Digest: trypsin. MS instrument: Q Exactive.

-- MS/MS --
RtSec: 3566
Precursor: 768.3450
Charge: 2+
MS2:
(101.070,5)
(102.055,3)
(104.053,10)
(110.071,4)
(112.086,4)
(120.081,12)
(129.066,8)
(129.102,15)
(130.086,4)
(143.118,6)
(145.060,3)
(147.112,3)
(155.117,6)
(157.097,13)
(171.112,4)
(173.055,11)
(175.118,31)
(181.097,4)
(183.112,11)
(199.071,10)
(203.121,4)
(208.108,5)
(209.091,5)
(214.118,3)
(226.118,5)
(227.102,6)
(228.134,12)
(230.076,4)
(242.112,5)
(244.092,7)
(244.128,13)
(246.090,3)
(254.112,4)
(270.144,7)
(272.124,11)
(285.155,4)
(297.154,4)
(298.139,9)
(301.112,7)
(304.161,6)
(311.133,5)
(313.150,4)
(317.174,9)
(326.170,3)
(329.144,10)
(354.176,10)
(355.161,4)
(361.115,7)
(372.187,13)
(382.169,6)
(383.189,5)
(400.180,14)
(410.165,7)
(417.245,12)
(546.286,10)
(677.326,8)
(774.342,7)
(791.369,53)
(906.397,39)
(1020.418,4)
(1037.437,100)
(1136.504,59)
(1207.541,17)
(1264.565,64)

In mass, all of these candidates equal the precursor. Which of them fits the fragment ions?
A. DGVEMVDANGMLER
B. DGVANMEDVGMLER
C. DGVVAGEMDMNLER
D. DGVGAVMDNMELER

D - DGVGAVMDNMELER. A count of matched b and y ions gives 6 for A, 6 for B, 7 for C and 15 for D.

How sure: very strong
Annotated peaks: y(8) = 1037.437, y(11) = 1264.565, y(9) = 1136.504, y(6) = 791.369, y(7) = 906.397, y(1) = 175.118, y(10) = 1207.541, GV-CO internal = 129.102, b(5) = 400.180, a(5) = 372.187, a(3) = 244.128, GV internal = 157.097, y(3) = 417.245, VGA internal = 228.134, b(2) = 173.055, b(3) = 272.124, b(4) = 329.144, y(4) = 546.286, Imm-M = 104.053, y(5) = 677.326, GA internal = 129.066, y(6)-NH3 = 774.342, MDN internal = 361.115, b(5)-H2O = 382.169, AV-CO internal = 143.118, y(2) = 304.161, GA-CO internal = 101.070, b(4)-H2O = 311.133, b(3)-H2O = 254.112, AV internal = 171.112, DN internal = 230.076, GVGA internal = 285.155, y(8)-NH3 = 1020.418, Imm-R-NH3 = 112.086, Imm-E = 102.055, NM internal = 246.090, GVG internal = 214.118, a(2) = 145.060